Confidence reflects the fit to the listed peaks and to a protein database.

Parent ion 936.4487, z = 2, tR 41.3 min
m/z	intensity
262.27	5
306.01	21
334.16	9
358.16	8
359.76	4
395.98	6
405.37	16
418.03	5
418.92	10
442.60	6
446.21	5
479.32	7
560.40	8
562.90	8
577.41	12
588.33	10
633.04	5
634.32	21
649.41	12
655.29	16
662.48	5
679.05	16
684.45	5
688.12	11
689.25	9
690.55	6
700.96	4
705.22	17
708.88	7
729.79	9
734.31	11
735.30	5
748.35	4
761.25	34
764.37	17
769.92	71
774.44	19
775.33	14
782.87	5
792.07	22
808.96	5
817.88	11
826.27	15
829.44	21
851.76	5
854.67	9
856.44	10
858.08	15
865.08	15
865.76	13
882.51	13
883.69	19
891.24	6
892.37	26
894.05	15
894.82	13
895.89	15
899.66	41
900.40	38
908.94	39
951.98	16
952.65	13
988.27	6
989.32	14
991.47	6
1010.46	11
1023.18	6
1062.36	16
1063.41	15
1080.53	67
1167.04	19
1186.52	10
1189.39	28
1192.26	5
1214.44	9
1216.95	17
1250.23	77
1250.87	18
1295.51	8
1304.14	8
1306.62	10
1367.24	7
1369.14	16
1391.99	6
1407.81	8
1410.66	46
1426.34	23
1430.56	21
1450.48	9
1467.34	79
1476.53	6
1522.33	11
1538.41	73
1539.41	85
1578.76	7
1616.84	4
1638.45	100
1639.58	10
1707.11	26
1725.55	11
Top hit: [+57.0215]-YLAGC[+57.0215]GLQSC[+57.0215]QMLVSK
Confidence in the match: favoured, 70%
Lower-ranked matches: none of these, outside chance, 30%
Neutral mass: 1870.883 Da
Labelled peaks:
446.21 → y4
705.22 → y6
865.08 → y7
951.98 → y8
1080.53 → y9
1250.23 → y11
1410.66 → y12
1467.34 → y13
734.31 → y13(2+)
1538.41 → y14
769.92 → y14(2+)
826.27 → y15(2+)
334.16 → b2
679.05 → b6
792.07 → b7
1167.04 → b10
1295.51 → b11
1426.34 → b12
1539.41 → b13
1638.45 → b14
1725.55 → b15
688.12 → y6-NH3
1450.48 → y13-NH3
989.32 → b9-H2O
1522.33 → b13-NH3
306.01 → a2
1639.58 → b14+i

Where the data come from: Material from Mus musculus was analysed. Recorded for this sample: material: heart ventricle lysate. Peptides were produced with trypsin as the protease. Instrument and fragmentation method: LTQ Orbitrap Discovery, CID. Fragment tolerance: 0.5 m/z.